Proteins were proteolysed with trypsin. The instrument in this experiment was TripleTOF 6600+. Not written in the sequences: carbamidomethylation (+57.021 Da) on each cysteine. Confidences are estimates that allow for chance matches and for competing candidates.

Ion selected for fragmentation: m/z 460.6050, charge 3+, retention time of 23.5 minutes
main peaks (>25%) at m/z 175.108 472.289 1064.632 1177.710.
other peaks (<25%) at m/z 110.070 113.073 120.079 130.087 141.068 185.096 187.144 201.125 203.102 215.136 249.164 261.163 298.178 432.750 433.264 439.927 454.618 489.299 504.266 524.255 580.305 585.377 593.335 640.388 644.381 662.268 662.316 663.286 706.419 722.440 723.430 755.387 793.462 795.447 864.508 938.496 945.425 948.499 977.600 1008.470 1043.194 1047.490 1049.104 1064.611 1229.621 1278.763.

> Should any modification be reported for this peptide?
Nope.

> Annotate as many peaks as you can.
472.289 y4; 585.377 y5 +I; 722.440 y6 +H; 793.462 y7 +A; 864.508 y8 +A; 432.750 y8^2; 977.600 y9 +I; 489.299 y9^2; 1064.611 y10 +S; 1177.710 y11 +L; 1278.763 y12 +T; 203.102 b2 +TT; 795.447 b8; 298.178 b3-18; 175.108 a2; 201.125 internal LS; 110.070 imm. H

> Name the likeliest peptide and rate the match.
{"TTLSIAAHIPSLR": "99%"}

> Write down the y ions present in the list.
y4, y5, y6, y7, y8, y9, y10, y11 and y12.

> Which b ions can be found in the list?
b2 and b8.

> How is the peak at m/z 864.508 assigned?
The annotation at m/z 864.508 is y8, which stands for the last 8 residues (AAHIPSLR), charge 1+.

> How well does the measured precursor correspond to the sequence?
The calculated m/z equals 460.6050; accordingly, the error equals -0.1 ppm.